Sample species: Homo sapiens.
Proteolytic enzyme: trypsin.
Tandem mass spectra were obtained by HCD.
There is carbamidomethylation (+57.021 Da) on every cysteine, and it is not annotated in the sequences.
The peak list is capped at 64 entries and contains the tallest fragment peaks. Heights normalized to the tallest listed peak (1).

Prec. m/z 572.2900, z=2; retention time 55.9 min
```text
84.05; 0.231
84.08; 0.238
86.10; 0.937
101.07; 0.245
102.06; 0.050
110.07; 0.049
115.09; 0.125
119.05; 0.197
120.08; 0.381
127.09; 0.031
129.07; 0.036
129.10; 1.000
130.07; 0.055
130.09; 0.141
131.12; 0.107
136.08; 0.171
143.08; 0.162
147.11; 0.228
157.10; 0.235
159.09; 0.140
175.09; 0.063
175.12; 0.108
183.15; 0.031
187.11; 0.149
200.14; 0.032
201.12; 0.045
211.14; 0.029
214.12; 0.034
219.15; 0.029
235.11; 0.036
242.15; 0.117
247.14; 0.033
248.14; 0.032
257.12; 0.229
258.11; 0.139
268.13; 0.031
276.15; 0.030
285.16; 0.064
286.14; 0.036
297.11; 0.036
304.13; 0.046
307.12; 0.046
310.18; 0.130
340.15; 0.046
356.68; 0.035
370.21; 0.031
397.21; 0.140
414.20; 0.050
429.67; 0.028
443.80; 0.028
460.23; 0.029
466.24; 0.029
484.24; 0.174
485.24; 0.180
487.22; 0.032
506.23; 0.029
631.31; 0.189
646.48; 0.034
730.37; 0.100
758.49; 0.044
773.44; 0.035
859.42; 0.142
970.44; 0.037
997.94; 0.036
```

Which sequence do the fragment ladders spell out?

Neutral mass 1142.565 Da (precursor m/z 572.2900, 2+).

The y series goes from the C-terminus, and its starting value is water plus a proton (19.018):
y1 147.11: +128.09 = K
y2 310.18: +163.07 = Y
y3 397.21: +87.03 = S
y4 484.24: +87.03 = S
y5 631.31: +147.07 = F
y6 730.37: +99.06 = V
y7 859.42: +129.05 = E
From the final y ion to the whole peptide (MH+): 284.15 = perhaps Q + R (order unknown)

In the b series, reading runs from the N-terminus and begins at a proton (1.007):
b 157.10: +156.09 = perhaps R, or G + V (order unknown)
b 285.16: +128.06 = Q
b 414.20: +129.04 = E

Together the steps give [156.09 Da]QEVFSSYK, with each open stretch written as its mass.

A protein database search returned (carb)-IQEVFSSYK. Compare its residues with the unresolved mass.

156.09 Da is (carb)-I, whose residues add up to 156.090.
The whole peptide comes to 1142.561 Da, against 1142.565 measured.

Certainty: 0.99
Peaks accounted for:
| m/z | ion |
|---|---|
| 84.05 | imm E-H2O |
| 84.08 | imm K-NH3 |
| 86.10 | imm L/I |
| 101.07 | imm Q |
| 102.06 | imm E |
| 120.08 | imm F |
| 129.10 | a1 |
| 130.09 | y1-NH3 |
| 136.08 | imm Y |
| 147.11 | y1 |
| 157.10 | b1 |
| 219.15 | internal VF-CO |
| 235.11 | internal FS |
| 247.14 | internal VF |
| 258.11 | internal QE |
| 268.13 | b2-NH3 |
| 285.16 | b2 |
| 310.18 | y2 |
| 397.21 | y3 |
| 414.20 | b3 |
| 466.24 | y4-H2O |
| 484.24 | y4 |
| 485.24 | y8-H2O(2+) |
| 631.31 | y5 |
| 730.37 | y6 |
| 859.42 | y7 |
| 970.44 | y8-NH3 |